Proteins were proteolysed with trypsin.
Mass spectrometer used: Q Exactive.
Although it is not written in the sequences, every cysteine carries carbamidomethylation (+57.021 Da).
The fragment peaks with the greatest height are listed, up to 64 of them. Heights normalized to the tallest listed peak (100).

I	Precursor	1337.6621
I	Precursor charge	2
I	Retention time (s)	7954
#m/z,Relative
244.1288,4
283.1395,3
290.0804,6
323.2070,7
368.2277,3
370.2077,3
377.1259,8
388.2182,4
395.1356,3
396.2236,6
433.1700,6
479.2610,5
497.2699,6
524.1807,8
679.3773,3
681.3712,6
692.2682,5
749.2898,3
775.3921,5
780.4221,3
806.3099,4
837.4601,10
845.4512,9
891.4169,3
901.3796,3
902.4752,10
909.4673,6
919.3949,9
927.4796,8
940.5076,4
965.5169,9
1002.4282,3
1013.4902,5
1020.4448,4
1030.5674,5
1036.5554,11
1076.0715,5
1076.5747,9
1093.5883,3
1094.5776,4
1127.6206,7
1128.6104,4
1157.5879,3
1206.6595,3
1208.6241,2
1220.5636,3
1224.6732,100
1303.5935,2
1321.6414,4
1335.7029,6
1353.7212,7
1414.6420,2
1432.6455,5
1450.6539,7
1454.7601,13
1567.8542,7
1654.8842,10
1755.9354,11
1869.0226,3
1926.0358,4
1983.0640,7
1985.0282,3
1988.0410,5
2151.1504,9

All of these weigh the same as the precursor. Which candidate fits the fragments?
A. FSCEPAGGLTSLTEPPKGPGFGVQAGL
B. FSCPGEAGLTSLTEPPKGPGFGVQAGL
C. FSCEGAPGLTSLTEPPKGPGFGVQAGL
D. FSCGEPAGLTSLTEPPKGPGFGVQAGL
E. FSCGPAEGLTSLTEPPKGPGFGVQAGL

A

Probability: 0.99
Explained peaks: {"internal-PAGG": 283.1395, "internal-CE": 290.0804, "internal-PPK": 323.2070, "y4-H2O": 370.2077, "b3-H2O": 377.1259, "y4": 388.2182, "b3": 395.1356, "internal-PAGGL": 396.2236, "internal-PAGGLT": 497.2699, "b4": 524.1807, "b6": 692.2682, "b7": 749.2898, "b8": 806.3099, "y9": 845.4512, "b9-H2O": 901.3796, "y10": 902.4752, "b9": 919.3949, "b10-H2O": 1002.4282, "b10": 1020.4448, "y11": 1030.5674, "y23(2+)": 1076.0715, "y23(2+) M+1": 1076.5747, "y12": 1127.6206, "b12": 1220.5636, "y13": 1224.6732, "b13-H2O": 1303.5935, "y14-H2O": 1335.7029, "y14": 1353.7212, "b14-H2O": 1432.6455, "b14": 1450.6539, "y15": 1454.7601, "y16": 1567.8542, "y17": 1654.8842, "y18": 1755.9354, "y19": 1869.0226, "y20": 1926.0358, "y21": 1983.0640, "y23": 2151.1504}